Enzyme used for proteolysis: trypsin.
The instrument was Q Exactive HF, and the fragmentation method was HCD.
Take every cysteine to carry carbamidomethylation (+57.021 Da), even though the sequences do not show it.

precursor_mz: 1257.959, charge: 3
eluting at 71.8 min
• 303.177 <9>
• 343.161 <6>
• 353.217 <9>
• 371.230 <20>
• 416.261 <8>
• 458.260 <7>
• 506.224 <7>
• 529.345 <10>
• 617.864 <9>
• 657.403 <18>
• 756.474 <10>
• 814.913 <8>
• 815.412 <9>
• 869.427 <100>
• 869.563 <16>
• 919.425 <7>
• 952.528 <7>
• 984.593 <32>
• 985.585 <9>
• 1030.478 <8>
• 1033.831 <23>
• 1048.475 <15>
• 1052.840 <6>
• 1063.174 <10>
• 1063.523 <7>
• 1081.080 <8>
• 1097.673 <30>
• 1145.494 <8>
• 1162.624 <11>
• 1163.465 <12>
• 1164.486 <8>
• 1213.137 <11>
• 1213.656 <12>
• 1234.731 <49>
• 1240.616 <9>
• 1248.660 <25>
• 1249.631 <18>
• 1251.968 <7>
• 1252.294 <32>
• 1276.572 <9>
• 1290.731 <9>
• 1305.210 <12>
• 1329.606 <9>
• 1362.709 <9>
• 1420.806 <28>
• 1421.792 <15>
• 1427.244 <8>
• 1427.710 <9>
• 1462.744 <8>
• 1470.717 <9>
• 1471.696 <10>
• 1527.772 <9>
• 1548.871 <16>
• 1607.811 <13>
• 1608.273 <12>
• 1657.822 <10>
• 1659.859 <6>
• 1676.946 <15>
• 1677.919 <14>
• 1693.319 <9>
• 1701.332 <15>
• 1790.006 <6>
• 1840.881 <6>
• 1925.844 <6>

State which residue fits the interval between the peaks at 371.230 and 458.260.
Subtraction gives 87.030, which matches the residue mass of serine (S) (87.032).

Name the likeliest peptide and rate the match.
1) EKLSTCEAEDIATYEQNLQQWHLDLVQLIQR (prob. 99%)

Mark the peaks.
- 303.177: y2
- 353.217: b3-H2O
- 371.230: b3
- 416.261: y3
- 458.260: b4
- 529.345: y4
- 617.864: y10²⁺
- 657.403: y5
- 756.474: y6
- 869.563: y7
- 919.425: b8
- 952.528: y15²⁺
- 984.593: y8
- 1048.475: b9
- 1081.080: y17²⁺
- 1097.673: y9
- 1145.494: b10-H2O
- 1162.624: y18²⁺
- 1213.137: y19²⁺
- 1234.731: y10
- 1248.660: y20²⁺
- 1251.968: parent-H2O³⁺
- 1252.294: parent-NH3³⁺
- 1276.572: b11
- 1305.210: y21²⁺
- 1329.606: b12-H2O
- 1362.709: y22²⁺
- 1420.806: y11
- 1427.244: y23²⁺
- 1462.744: y24²⁺
- 1548.871: y12
- 1657.822: y27²⁺
- 1676.946: y13
- 1701.332: y28²⁺
- 1790.006: y14

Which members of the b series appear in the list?
b3, b4, b8, b9 and b11.

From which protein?
Small ribosomal subunit protein mS27 (MRPS27, Q92552), residues 362 to 392.

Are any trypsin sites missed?
1 found, after K2.

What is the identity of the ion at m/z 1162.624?
The annotation at m/z 1162.624 is y18²⁺, which stands for the last 18 residues (YEQNLQQWHLDLVQLIQR), charge 2+.